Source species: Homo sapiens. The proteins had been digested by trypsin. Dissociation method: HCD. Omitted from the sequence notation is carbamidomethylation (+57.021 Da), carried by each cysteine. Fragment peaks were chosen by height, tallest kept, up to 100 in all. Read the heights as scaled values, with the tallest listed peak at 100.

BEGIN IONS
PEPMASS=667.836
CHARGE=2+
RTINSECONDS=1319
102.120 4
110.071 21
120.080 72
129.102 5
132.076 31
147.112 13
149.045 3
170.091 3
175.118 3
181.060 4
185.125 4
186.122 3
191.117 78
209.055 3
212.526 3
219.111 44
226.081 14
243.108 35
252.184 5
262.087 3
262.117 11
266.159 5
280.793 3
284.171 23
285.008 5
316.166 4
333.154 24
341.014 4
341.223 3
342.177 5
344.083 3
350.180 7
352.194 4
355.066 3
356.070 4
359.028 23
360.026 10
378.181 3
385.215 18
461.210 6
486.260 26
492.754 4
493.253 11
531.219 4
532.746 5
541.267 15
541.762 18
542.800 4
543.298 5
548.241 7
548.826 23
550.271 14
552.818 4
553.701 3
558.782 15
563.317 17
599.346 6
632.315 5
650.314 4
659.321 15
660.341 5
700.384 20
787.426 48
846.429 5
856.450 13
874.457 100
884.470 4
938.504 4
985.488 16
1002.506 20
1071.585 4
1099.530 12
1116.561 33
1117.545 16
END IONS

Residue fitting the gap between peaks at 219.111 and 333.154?
The two peaks differ by 114.043; this matches asparagine (N), residue mass 114.043.

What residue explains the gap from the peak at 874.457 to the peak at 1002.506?
The peaks are 128.049 apart, matching glutamine (Q) with residue mass 128.059.

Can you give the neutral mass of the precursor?
Computed: 1333.657 Da. Method: (m/z − 1.00728) × 2.

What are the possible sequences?
AFNQSSTLTTHK
How sure: confident
Close rivals: none

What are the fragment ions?
147.11 [y1+]; 284.17 [y2+]; 385.22 [y3+]; 486.26 [y4+]; 599.35 [y5+]; 700.38 [y6+]; 787.43 [y7+]; 874.46 [y8+]; 1002.51 [y9+]; 1116.56 [y10+]; 558.78 [y10++]; 632.32 [y11++]; 219.11 [b2+]; 333.15 [b3+]; 461.21 [b4+]; 548.24 [b5+]; 129.10 [y1-H2O+]; 266.16 [y2-H2O+]; 856.45 [y8-H2O+]; 985.49 [y9-NH3+]; 492.75 [y9-H2O++]; 493.25 [y9-NH3++]; 1099.53 [y10-NH3+]; 550.27 [y10-NH3++]; 531.22 [b5-NH3+]; 191.12 [a2+]; 659.32 [precursor-NH3++]; 243.11 [int. NQ]; 262.12 [int. FN]; 110.07 [immonium H]; 120.08 [immonium F]

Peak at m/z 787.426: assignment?
For m/z 787.426, the assignment is y7+: the last 7 residues (STLTTHK), charge 1+.

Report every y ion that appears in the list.
y1, y2, y3, y4, y5, y6, y7, y8, y9, y10 and y11.

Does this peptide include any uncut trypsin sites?
There are none.

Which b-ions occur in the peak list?
b2, b3, b4 and b5.